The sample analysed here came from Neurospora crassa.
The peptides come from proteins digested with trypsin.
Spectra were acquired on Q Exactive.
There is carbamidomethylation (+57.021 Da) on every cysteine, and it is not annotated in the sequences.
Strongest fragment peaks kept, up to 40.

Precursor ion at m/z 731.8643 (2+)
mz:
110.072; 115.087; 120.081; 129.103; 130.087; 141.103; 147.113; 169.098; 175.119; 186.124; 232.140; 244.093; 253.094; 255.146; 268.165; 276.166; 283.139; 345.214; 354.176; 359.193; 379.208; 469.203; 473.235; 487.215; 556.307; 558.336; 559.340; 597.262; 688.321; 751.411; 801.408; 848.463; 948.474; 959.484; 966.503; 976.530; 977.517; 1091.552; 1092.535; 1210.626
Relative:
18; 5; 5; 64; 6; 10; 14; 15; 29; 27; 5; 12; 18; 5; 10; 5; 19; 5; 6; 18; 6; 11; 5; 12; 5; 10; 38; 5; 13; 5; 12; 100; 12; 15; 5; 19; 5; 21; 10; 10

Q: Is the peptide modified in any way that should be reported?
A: No, there is none to report.

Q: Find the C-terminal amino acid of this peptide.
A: Arginine [R].

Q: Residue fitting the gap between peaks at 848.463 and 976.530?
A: The gap amounts to 128.067; the matching residue is glutamine (Q) at residue mass 128.059.

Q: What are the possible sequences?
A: ADGKDQPGTTIFGR
Conf.: high
Other candidates: none found

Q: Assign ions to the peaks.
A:
ion	m/z
imm. F	120.08
y1	175.12
internal-GK	186.12
y2	232.14
b3	244.09
internal-QPG	283.14
b4-H2O	354.18
y3	379.21
b5-H2O	469.20
b5	487.22
b6-H2O	597.26
y7	751.41
y8	848.46
y9	976.53
y10	1091.55

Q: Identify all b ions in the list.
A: b3 and b5.

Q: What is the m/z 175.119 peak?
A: Ion: y1. m/z: 175.119. Corresponds to the last residue (R), charge 1+.

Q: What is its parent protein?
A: 3-hydroxy-3-methylglutaryl coenzyme A reductase (NCU00712, Q7SET4), residues 457 to 470.